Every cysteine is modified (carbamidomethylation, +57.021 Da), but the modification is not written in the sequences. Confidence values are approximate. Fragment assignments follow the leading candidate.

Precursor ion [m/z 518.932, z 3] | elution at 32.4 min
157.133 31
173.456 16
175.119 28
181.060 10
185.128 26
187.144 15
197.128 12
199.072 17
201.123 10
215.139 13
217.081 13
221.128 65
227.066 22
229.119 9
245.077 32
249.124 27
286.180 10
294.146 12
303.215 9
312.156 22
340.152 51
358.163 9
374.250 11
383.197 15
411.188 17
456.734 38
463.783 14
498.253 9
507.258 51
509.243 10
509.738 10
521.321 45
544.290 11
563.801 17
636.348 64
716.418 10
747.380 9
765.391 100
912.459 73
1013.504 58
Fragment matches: 175.119 -> y1 +R, 303.215 -> y2 +K, 374.250 -> y3 +A, 521.321 -> y4 +F, 636.348 -> y5 +D, 765.391 -> y6 +E, 383.197 -> y6 2+, 912.459 -> y7 +F, 456.734 -> y7 2+, 1013.504 -> y8 +T, 507.258 -> y8 2+, 563.801 -> y9 2+ +L, 245.077 -> b2 +ED, 358.163 -> b3 +L, 747.380 -> y6-H2O, 498.253 -> y8-H2O 2+, 227.066 -> b2-H2O, 340.152 -> b3-H2O, 411.188 -> b4-H2O, 217.081 -> a2, 157.133 -> internal LA-CO, 185.128 -> internal LA, 187.144 -> internal LT-CO, 197.128 -> internal LT-H2O, 201.123 -> internal DL-CO, 215.139 -> internal LT, 221.128 -> internal TF-CO, 229.119 -> internal DL, 249.124 -> internal TF
First choice: EDLALTFEDFAKR
Reliability: secure, 99%
Mods: none; Formula: C70H107N17O23; Matched intensity: 86%; Bond coverage: 11 of 12; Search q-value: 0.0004; From protein: ABC transporter, solute-binding protein (HMPREF0397_0121, D5RA86); Location: 156-168; Organism: Fusobacterium nucleatum; Precursor neutral mass: 1553.774 Da

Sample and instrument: Biological source: Fusobacterium nucleatum subsp. nucleatum ATCC 23726. Protease for the digest: trypsin. The mass spectrometer used was Orbitrap Fusion, with HCD as the fragmentation method.